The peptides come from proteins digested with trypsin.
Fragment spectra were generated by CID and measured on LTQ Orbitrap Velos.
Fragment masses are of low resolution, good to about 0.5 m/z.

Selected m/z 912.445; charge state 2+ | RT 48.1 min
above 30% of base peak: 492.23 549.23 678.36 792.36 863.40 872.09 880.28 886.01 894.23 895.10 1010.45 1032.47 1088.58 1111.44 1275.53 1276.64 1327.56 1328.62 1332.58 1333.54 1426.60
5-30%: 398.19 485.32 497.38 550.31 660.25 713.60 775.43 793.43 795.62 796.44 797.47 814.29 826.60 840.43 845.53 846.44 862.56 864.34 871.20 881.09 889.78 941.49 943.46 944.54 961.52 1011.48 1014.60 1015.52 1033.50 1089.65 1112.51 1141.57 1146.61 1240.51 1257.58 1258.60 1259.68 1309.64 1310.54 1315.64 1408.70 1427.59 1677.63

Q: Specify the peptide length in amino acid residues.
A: The peptide is 17 residues long.

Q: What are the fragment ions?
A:
* 398.19 = b(4)
* 492.23 = y(4)
* 497.38 = b(5)
* 549.23 = y(5)
* 550.31 = y(5) isotope
* 660.25 = y(6)-H2O
* 678.36 = y(6)
* 792.36 = y(7)
* 793.43 = y(7) isotope
* 797.47 = b(8)-NH3
* 814.29 = b(8)
* 863.40 = y(8)
* 864.34 = y(8) isotope
* 943.46 = b(9)-H2O
* 944.54 = b(9)-H2O isotope
* 961.52 = b(9)
* 1010.45 = y(9)
* 1011.48 = y(9) isotope
* 1014.60 = b(10)-H2O
* 1032.47 = b(10)
* 1033.50 = b(10) isotope
* 1111.44 = y(10)
* 1112.51 = y(10) isotope
* 1146.61 = b(11)
* 1240.51 = y(11)
* 1257.58 = b(12)-H2O
* 1275.53 = b(12)
* 1276.64 = b(12) isotope
* 1309.64 = y(12)-H2O
* 1315.64 = b(13)-NH3
* 1327.56 = y(12)
* 1328.62 = y(12) isotope
* 1332.58 = b(13)
* 1333.54 = b(13) isotope
* 1408.70 = y(13)-H2O
* 1426.60 = y(13)
* 1427.59 = y(13) isotope
* 1677.63 = b(16)

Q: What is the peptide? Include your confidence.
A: ANLVVSETFANEGPTM(ox)K
Probability: 99%

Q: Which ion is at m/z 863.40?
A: The peak at m/z 863.40 is y(8): the last 8 residues (ANEGPTMK), charge 1+.

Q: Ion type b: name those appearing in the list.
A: b4, b5, b8, b9, b10, b11, b12, b13 and b16.

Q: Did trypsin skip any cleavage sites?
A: Zero missed sites.